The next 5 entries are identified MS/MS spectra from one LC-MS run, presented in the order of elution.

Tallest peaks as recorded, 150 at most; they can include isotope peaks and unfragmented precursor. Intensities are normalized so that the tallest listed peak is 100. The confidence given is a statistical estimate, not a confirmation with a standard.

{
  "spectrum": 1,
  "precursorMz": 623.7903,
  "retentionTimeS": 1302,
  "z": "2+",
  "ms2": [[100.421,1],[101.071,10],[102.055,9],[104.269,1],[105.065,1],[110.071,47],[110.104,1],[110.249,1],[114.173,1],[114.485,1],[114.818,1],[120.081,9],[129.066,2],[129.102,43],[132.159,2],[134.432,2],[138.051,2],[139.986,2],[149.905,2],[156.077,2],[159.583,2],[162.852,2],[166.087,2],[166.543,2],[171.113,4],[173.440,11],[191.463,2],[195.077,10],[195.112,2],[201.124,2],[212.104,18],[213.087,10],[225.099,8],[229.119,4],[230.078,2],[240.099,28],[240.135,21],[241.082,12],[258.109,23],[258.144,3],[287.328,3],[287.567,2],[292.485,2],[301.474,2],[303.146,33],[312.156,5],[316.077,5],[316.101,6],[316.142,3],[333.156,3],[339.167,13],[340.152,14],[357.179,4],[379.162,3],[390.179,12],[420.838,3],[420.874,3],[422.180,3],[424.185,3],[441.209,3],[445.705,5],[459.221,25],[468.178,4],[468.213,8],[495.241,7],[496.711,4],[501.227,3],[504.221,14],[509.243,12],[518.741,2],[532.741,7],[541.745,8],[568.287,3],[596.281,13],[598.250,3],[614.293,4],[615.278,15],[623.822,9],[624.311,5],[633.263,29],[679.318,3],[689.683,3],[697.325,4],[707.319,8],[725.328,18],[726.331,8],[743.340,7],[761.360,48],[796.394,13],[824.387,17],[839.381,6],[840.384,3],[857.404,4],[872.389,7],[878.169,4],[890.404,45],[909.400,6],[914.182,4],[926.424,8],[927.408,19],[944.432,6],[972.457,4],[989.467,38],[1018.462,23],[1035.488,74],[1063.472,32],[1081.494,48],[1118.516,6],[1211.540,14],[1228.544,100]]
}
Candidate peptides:
  QEVEKENSHF | 99%
Molecular formula: C53H79N15O20
Calculated mass: 1245.5626 Da
Explained intensity: 49%
Bonds covered: 9 of 9
Protein match: Tubulin-specific chaperone C (TBCC, Q15814)
Taxon: Homo sapiens
Annotation: 101.07 a1 | 102.06 immonium E | 110.07 immonium H | 120.08 immonium F | 166.09 y1 | 201.12 internal EV-CO | 225.10 internal SH | 229.12 internal EV | 240.10 b2-H2O | 240.14 internal EK-H2O | 241.08 b2-NH3 | 258.11 b2 | 258.14 internal EK | 303.15 y2 | 339.17 b3-H2O | 340.15 b3-NH3 | 357.18 b3 | 390.18 y3 | 445.71 y7^2+ | 459.22 internal KENS | 468.21 b4-H2O | 495.24 y8^2+ | 504.22 y4 | 532.74 b9-NH3^2+ | 615.28 precursor-NH3^2+ | 633.26 y5 | 761.36 y6 | 857.40 b7 | 872.39 y7-H2O | 890.40 y7 | 926.42 b8-H2O | 927.41 b8-NH3 | 944.43 b8 | 989.47 y8 | 1081.49 b9 | 1118.52 y9

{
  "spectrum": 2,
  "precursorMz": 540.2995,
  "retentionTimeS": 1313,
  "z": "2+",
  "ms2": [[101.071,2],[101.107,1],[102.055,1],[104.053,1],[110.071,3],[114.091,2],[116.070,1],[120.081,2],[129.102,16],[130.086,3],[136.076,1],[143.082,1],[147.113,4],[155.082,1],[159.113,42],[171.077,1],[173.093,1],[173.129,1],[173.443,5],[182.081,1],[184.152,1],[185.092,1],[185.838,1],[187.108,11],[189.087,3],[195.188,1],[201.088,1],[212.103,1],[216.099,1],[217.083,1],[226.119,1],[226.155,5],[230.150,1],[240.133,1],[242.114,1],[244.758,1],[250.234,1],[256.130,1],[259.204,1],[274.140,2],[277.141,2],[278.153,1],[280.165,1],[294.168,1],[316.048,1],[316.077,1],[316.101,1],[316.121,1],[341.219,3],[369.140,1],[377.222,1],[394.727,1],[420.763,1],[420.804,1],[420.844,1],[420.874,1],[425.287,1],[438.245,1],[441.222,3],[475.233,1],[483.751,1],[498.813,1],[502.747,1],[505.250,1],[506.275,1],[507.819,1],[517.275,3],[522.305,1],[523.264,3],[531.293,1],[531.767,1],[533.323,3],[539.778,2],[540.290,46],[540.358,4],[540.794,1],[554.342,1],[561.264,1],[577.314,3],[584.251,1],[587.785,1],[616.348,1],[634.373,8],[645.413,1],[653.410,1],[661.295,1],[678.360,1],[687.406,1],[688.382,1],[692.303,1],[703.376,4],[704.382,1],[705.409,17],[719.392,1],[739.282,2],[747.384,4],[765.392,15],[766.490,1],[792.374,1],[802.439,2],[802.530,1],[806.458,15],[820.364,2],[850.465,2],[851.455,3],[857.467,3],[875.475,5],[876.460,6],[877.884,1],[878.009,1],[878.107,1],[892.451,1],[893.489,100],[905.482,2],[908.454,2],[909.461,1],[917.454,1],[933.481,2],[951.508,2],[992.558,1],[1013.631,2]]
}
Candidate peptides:
  SVSTATRVMK | 99%
Molecular formula: C44H82N14O15S
Calculated mass: 1078.5805 Da
Explained intensity: 59%
Bonds covered: 9 of 9
Protein match: Kin of IRRE-like protein 1 (KIRREL1, Q96J84)
Taxon: Homo sapiens
Annotation: 101.11 immonium K | 104.05 immonium M | 129.10 y1-H2O | 130.09 y1-NH3 | 147.11 y1 | 155.08 internal TA-H2O | 159.11 a2 | 171.08 internal ST-H2O | 173.09 internal TA | 187.11 b2 | 189.09 internal ST | 256.13 b3-H2O | 274.14 b3 | 278.15 y2 | 377.22 y3 | 394.73 y7-H2O^2+ | 438.25 y8-H2O^2+ | 531.29 precursor-H2O^2+ | 533.32 y4 | 634.37 y5 | 688.38 y6-NH3 | 703.38 b7 | 704.38 b7 M+1 | 705.41 y6 | 802.44 b8 | 806.46 y7 | 875.48 y8-H2O | 876.46 y8-NH3 | 893.49 y8 | 933.48 b9 | 992.56 y9

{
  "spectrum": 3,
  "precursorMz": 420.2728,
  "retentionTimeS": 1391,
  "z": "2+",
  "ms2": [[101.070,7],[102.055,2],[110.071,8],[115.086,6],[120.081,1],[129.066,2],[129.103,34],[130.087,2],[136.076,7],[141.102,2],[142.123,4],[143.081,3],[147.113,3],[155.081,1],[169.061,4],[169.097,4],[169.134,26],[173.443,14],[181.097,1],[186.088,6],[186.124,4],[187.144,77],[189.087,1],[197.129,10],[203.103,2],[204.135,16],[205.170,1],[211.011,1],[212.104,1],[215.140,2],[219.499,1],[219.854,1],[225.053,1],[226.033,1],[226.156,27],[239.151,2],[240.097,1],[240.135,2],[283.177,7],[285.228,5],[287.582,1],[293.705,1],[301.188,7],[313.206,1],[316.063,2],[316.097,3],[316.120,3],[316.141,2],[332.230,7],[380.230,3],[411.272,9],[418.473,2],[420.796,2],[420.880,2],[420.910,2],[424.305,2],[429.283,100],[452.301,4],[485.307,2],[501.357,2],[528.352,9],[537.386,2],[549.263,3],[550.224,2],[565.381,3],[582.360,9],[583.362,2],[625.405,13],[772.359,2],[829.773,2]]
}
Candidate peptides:
  TIPVPKGK | 99%
Molecular formula: C39H70N10O10
Calculated mass: 838.5276 Da
Explained intensity: 63%
Bonds covered: 6 of 7
Protein match: Cancer-related nucleoside-triphosphatase (NTPCR, Q9BSD7)
Taxon: Homo sapiens
Annotation: 129.10 y1-H2O | 130.09 y1-NH3 | 147.11 y1 | 186.12 y2-H2O | 187.14 a2 | 197.13 b2-H2O | 204.14 y2 | 215.14 b2 | 226.16 internal PK | 283.18 internal PKG | 313.21 y6^2+ | 332.23 y3 | 411.27 y4-H2O | 429.28 y4 | 528.35 y5 | 625.41 y6

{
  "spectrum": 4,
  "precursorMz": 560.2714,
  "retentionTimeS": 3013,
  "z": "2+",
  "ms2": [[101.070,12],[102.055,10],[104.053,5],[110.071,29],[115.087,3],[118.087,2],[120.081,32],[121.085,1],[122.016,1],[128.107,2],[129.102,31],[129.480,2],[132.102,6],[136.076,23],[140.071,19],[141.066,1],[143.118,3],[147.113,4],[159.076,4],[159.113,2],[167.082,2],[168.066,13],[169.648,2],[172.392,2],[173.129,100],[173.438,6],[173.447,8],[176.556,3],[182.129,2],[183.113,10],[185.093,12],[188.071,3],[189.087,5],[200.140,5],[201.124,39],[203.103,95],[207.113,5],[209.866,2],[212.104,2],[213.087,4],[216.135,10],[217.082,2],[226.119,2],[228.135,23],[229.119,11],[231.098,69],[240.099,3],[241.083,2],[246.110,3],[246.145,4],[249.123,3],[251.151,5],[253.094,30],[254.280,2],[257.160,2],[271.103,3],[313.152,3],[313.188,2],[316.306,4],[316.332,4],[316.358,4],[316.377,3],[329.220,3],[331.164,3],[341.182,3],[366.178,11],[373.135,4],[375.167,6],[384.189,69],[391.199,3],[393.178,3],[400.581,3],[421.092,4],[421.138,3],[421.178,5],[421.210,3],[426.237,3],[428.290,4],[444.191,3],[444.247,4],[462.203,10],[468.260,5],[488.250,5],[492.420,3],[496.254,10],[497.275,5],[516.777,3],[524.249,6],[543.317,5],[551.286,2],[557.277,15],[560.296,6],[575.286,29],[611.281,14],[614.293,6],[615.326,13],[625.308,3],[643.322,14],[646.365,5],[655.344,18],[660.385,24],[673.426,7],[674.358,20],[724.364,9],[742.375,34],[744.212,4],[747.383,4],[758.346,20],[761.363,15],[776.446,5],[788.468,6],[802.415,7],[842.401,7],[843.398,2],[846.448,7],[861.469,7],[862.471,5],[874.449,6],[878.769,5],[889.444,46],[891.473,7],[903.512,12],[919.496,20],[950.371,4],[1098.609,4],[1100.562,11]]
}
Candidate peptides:
  TEFSGTIHDI | 99%
Molecular formula: C49H74N12O18
Calculated mass: 1118.5244 Da
Explained intensity: 34%
Bonds covered: 6 of 9
Protein match: InaD-like protein (PATJ, Q8NI35)
Taxon: Homo sapiens
Annotation: 102.06 immonium E | 110.07 immonium H | 120.08 immonium F | 121.09 immonium F M+1 | 132.10 y1 | 203.10 a2 | 213.09 b2-H2O | 229.12 y2-H2O | 231.10 b2 | 246.11 internal SGT | 366.18 y3-H2O | 384.19 y3 | 393.18 internal FSGT | 497.28 y4 | 655.34 y6 | 724.36 y7-H2O | 742.38 y7 | 889.44 y8

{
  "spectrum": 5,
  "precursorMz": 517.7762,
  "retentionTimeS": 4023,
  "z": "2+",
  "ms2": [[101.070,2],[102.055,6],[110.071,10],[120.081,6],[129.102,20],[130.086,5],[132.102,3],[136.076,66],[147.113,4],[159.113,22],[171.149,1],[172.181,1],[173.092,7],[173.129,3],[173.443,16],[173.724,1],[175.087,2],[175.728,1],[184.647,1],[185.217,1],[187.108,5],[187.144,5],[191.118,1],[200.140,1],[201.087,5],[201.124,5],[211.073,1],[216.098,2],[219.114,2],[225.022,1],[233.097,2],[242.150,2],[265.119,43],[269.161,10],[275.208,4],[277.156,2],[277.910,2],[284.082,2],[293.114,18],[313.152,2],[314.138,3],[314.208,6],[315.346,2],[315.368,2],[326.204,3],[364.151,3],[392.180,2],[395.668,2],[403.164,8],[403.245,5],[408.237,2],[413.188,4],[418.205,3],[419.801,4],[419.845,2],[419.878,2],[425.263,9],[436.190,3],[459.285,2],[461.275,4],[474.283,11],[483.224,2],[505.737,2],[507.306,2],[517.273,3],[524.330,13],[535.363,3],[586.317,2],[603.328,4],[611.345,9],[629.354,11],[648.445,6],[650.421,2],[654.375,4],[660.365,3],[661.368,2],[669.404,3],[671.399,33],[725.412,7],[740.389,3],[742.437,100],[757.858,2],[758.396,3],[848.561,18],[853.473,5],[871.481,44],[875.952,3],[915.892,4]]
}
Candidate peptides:
  YEAFVRHI | 99%
Molecular formula: C49H71N13O12
Calculated mass: 1033.5345 Da
Explained intensity: 62%
Bonds covered: 7 of 7
Protein match: Myosin light polypeptide 6 (MYL6, P60660)
Taxon: Homo sapiens
Annotation: 102.06 immonium E | 110.07 immonium H | 120.08 immonium F | 132.10 y1 | 136.08 immonium Y | 173.09 internal EA-CO | 191.12 internal AF-CO | 201.09 internal EA | 219.11 internal AF | 265.12 a2 | 269.16 y2 | 293.11 b2 | 364.15 b3 | 403.25 internal FVR | 408.24 y3-NH3 | 425.26 y3 | 474.28 internal AFVR | 507.31 y4-NH3 | 524.33 y4 | 654.38 y5-NH3 | 671.40 y5 | 725.41 y6-NH3 | 742.44 y6 | 853.47 y7-H2O | 871.48 y7

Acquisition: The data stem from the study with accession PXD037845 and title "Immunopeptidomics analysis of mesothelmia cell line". Taxonomy: Homo sapiens. Prep note: protease digestion skipped. What were the spectra measured on? Orbitrap Fusion.